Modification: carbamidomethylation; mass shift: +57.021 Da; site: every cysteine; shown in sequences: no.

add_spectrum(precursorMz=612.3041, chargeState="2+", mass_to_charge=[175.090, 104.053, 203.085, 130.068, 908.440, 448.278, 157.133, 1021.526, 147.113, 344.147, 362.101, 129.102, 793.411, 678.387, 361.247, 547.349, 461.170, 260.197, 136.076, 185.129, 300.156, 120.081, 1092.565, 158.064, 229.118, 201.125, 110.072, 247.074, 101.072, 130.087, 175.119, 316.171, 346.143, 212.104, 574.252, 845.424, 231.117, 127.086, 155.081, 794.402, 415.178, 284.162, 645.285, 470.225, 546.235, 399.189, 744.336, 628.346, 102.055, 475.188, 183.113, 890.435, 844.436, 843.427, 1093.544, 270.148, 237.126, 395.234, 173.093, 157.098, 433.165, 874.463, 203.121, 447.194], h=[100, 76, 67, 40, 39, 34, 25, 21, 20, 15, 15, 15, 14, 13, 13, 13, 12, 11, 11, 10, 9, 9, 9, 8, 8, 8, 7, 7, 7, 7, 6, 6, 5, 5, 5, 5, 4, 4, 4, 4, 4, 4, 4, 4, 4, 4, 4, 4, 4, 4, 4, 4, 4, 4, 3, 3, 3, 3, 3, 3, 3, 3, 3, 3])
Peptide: MALDDMVSTLK (99%)
Calculated mass: 1222.5937 Da
Share of listed intensity explained: 76%
Taxon: Rattus norvegicus
Precursor neutral mass: 1222.594 Da
Marked peaks: 104.053 = imm. M, 129.102 = y(1)-H2O, 130.087 = y(1)-NH3, 147.113 = y(1), 157.133 = int AL-CO, 175.090 = a(2), 185.129 = int AL, 201.125 = int LD-CO, 203.085 = b(2), 203.121 = int MV-CO, 229.118 = int LD, 231.117 = int MV, 247.074 = int DM, 260.197 = y(2), 300.156 = int ALD, 316.171 = b(3), 344.147 = int LDD, 346.143 = int DMV, 361.247 = y(3), 362.101 = int DDM, 448.278 = y(4), 461.170 = int DDMV, 475.188 = int LDDM, 547.349 = y(5), 678.387 = y(6), 793.411 = y(7), 890.435 = y(8)-H2O, 908.440 = y(8), 1021.526 = y(9), 1092.565 = y(10)

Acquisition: The sample originates from Rattus norvegicus. The enzyme used for digestion was trypsin. Tandem mass spectra were obtained on Q Exactive HF-X. The peak lists were processed by MaxQuant, which moves fragments of known charge to their 1+ m/z.